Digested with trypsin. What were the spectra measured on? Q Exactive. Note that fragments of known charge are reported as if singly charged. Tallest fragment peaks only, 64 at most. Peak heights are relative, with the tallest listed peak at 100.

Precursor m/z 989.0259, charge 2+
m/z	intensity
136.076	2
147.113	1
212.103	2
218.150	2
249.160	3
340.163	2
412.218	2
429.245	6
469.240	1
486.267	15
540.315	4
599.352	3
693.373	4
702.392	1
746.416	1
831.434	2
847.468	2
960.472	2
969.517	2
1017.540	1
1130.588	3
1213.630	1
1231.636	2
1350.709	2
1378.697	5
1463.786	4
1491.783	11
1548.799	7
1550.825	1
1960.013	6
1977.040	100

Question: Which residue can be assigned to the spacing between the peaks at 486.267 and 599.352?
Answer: The gap equals 113.085 and corresponds to leucine or isoleucine (L/I), which has a residue mass of 113.084.

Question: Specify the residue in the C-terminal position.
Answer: K (lysine).

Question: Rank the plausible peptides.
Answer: FVGRLEEEGITFIGPNAK
P(correct): 0.99
Competing matches: none found

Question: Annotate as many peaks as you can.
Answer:
| m/z | ion |
|---|---|
| 147.113 | y1 |
| 218.150 | y2 |
| 340.163 | internal GPNA |
| 412.218 | y4-NH3 |
| 429.245 | y4 |
| 469.240 | y5-NH3 |
| 486.267 | y5 |
| 599.352 | y6 |
| 702.392 | b6 |
| 746.416 | y7 |
| 831.434 | b7 |
| 847.468 | y8 |
| 960.472 | b8 |
| 1130.588 | b10 |
| 1213.630 | b11-H2O |
| 1231.636 | b11 |
| 1350.709 | a12 |
| 1378.697 | b12 |
| 1463.786 | a13 |
| 1491.783 | b13 |
| 1548.799 | b14 |
| 1977.040 | p |

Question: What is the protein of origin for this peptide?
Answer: Propionyl-CoA carboxylase alpha chain, mitochondrial (NEMVEDRAFT_v1g171935, A7SLP5), residues 138 to 155.

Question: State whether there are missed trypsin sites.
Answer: 1 (after R4).

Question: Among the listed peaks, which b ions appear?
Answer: b6, b7, b8, b10, b11, b12, b13 and b14.

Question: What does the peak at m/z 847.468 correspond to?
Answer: The signal at m/z 847.468 is annotated y8: the last 8 residues (TFIGPNAK), charge 1+.